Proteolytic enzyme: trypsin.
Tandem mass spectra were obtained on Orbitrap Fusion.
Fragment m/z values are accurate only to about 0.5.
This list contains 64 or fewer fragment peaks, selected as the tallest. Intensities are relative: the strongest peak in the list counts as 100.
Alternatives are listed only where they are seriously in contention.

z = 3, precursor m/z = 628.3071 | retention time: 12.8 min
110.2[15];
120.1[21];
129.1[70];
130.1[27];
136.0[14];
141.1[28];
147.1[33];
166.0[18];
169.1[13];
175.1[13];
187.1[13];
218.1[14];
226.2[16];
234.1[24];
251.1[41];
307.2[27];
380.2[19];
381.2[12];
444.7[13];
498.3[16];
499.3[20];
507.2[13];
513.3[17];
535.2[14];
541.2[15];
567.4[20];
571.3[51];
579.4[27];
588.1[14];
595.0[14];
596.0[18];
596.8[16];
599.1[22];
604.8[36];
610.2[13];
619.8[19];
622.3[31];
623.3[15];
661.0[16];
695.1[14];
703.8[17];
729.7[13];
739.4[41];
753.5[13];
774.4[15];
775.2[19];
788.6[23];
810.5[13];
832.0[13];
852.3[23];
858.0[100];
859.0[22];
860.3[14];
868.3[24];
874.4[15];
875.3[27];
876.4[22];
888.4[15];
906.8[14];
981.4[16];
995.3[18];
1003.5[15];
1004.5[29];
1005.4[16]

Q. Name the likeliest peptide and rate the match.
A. APPRPQQLHYC[+57.0215]EVC[+57.0215]K
Probability: 99%

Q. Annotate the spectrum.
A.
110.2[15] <H immonium>;
120.1[21] <?>;
129.1[70] <y1-18>;
130.1[27] <?>;
136.0[14] <Y immonium>;
141.1[28] <a2>;
147.1[33] <y1>;
166.0[18] <?>;
169.1[13] <b2>;
175.1[13] <?>;
187.1[13] <?>;
218.1[14] <?>;
226.2[16] <?>;
234.1[24] <?>;
251.1[41] <?>;
307.2[27] <y2>;
380.2[19] <?>;
381.2[12] <?>;
444.7[13] <b8^2>;
498.3[16] <y7^2>;
499.3[20] <?>;
507.2[13] <?>;
513.3[17] <b9^2>;
535.2[14] <y4>;
541.2[15] <?>;
567.4[20] <?>;
571.3[51] <?>;
579.4[27] <?>;
588.1[14] <?>;
595.0[14] <b10^2>;
596.0[18] <?>;
596.8[16] <?>;
599.1[22] <?>;
604.8[36] <y14^3>;
610.2[13] <?>;
619.8[19] <?>;
622.3[31] <prec-18^3>;
623.3[15] <?>;
661.0[16] <?>;
695.1[14] <y5>;
703.8[17] <?>;
729.7[13] <?>;
739.4[41] <b12^2>;
753.5[13] <?>;
774.4[15] <?>;
775.2[19] <b7>;
788.6[23] <?>;
810.5[13] <?>;
832.0[13] <?>;
852.3[23] <?>;
858.0[100] <y13^2>;
859.0[22] <?>;
860.3[14] <?>;
868.3[24] <?>;
874.4[15] <?>;
875.3[27] <?>;
876.4[22] <?>;
888.4[15] <b8>;
906.8[14] <y14^2>;
981.4[16] <?>;
995.3[18] <y7>;
1003.5[15] <?>;
1004.5[29] <?>;
1005.4[16] <?>

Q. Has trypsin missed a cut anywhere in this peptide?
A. No missed cleavages.

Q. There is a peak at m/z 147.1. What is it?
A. The peak at m/z 147.1 belongs to y1, i.e. the last residue (K), charge 1+.

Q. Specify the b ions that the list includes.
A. b2, b7, b8, b9, b10 and b12.

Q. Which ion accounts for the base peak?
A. The peak at m/z 858.0 is y13^2: the last 13 residues (PRPQQLHYCEVCK), charge 2+.